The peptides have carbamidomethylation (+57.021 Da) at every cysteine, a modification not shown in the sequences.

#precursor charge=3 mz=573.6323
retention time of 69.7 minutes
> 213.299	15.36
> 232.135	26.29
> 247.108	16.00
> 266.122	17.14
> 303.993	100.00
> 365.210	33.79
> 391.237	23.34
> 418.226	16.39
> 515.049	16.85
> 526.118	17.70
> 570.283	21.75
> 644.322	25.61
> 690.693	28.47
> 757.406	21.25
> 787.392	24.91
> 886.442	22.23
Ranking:
- MLRENLEEEAILMK (probable, 90%)
Mods: none; Molecular formula: C73H127N19O24S2; Mass error: +0.5 ppm; Intensity explained: 22%; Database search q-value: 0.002; From protein: NADH dehydrogenase [ubiquinone] 1 alpha subcomplex subunit 13 (ndufa13, Q6PC49); Protein positions: 86-99; Order not shown by the fragments: M1-N5, E8-I11, L12-K14
Labelled peaks: y3+ = 391.24, b5+ = 644.32, b6+ = 757.41, b7+ = 886.44

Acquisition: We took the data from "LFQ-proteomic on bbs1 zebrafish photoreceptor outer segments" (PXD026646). This one is from Danio rerio. Sample conditions: material: photoreceptor outer segments (retina); genotype: wild type sibling; time: adult, 5 months; extract: sucrose gradient enriched outer segments. The sample was digested using trypsin. MS2 spectra: HCD, acquired on Q Exactive HF.